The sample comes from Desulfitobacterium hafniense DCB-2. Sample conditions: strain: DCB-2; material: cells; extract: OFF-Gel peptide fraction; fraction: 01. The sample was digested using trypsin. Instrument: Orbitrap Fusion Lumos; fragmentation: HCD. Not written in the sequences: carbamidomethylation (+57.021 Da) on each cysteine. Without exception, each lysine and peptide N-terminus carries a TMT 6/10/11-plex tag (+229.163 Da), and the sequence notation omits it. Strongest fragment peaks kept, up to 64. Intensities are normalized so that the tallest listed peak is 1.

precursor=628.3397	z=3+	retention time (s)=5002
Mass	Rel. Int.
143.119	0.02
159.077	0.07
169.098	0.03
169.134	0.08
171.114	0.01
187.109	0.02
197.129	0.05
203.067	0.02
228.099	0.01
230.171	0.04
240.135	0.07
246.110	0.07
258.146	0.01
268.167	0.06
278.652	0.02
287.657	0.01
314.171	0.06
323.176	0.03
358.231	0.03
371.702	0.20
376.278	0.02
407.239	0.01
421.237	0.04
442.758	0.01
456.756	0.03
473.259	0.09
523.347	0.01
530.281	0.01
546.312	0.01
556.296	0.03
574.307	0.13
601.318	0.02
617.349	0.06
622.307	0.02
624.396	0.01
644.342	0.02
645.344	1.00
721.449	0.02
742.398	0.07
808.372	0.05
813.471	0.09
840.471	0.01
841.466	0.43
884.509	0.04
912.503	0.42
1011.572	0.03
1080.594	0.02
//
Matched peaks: 376.278 y(1) | 523.347 y(2) | 624.396 y(3) | 721.449 y(4) | 421.237 y(10)+++ | 622.307 b(3) | 808.372 b(5) | 230.171 whole tag
Match: YNDADPVGTPTFK [probable]
Calculated mass: 1881.9878 Da
Intensity explained: 6%
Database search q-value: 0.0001
Protein match: Glycoside hydrolase family 18 (Dhaf_4489, B8FWJ2)
Residues: 617-629
Taxon: Desulfitobacterium hafniense